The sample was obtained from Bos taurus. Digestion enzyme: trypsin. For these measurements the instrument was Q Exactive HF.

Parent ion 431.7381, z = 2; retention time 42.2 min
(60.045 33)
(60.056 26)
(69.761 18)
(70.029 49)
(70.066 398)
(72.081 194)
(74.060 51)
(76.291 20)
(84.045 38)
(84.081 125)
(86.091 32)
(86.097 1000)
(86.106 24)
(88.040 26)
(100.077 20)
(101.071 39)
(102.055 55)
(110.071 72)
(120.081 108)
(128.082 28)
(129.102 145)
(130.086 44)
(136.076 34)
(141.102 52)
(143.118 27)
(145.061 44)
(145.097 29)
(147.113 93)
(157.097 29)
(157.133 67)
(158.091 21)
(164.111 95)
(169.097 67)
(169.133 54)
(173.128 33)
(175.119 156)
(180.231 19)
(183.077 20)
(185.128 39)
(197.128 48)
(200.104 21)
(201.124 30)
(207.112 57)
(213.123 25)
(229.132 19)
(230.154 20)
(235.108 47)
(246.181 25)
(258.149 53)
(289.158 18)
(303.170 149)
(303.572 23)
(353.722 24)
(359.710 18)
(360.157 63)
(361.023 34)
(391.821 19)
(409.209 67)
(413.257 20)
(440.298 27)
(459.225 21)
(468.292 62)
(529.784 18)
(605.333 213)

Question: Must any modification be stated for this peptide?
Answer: Yes. Reportable: dioxidation on M6.

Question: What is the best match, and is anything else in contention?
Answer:
1) SGLPVM[Dioxidation]VK	high

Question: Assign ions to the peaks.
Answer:
| m/z | ion |
|---|---|
| 86.10 | L/I immonium |
| 70.07 | P immonium |
| 605.33 | y5 |
| 72.08 | V immonium |
| 303.17 | y5++ |
| 129.10 | y1-H2O |
| 84.08 | K-NH3 immonium |
| 147.11 | y1 |
| 409.21 | y3 |
| 360.16 | internal PVM[Dioxidation] |
| 169.13 | internal PV-CO |
| 197.13 | internal PV |
| 130.09 | y1-NH3 |
| 145.06 | b2 |
| 60.05 | a1 |
| 246.18 | y2 |
| 459.23 | internal PVM[Dioxidation]V |
| 359.71 | y6++ |